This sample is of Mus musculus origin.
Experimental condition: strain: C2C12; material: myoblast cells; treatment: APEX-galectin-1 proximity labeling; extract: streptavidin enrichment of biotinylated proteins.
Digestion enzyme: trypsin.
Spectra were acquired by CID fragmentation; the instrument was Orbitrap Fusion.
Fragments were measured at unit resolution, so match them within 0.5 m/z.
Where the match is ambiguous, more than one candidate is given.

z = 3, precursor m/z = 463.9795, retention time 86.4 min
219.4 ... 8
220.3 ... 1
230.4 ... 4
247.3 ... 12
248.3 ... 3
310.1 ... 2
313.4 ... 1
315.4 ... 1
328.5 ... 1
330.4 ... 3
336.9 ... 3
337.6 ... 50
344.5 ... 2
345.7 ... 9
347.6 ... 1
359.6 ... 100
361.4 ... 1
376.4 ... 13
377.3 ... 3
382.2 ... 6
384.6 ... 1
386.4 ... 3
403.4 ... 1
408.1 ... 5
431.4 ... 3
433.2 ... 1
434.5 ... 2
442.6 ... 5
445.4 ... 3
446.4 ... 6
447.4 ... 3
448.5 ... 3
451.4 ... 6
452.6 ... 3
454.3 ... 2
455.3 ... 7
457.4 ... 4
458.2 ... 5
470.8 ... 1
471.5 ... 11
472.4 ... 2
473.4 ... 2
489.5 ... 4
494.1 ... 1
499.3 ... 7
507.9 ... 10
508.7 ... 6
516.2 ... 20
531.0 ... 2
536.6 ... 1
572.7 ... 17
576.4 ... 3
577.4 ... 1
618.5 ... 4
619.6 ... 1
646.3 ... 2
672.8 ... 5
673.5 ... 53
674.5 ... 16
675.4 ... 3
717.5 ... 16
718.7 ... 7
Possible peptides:
- VFIK[+229.1629]PSIK[+229.1629], near certain, 99%
Modifications: a TMT 6/10/11-plex tag on K4 and a TMT 6/10/11-plex tag on K8
Monoisotopic mass: 1388.9161 Da
Precursor mass error: +0.4 ppm
Bonds covered: 6 of 7
Protein: Flavin-containing monooxygenase 1 (Fmo1, P50285)
Residues: 297-304
Peak assignments: 376.4 (y1), 489.5 (y2), 576.4 (y3), 673.5 (y4), 337.6 (y4++), 516.2 (y5++), 572.7 (y6++), 247.3 (b2), 717.5 (b4), 359.6 (b4++), 507.9 (b7++), 471.5 (y2-H2O), 377.3 (y1 iso1), 577.4 (y3 iso1), 674.5 (y4 iso1), 718.7 (b4 iso1)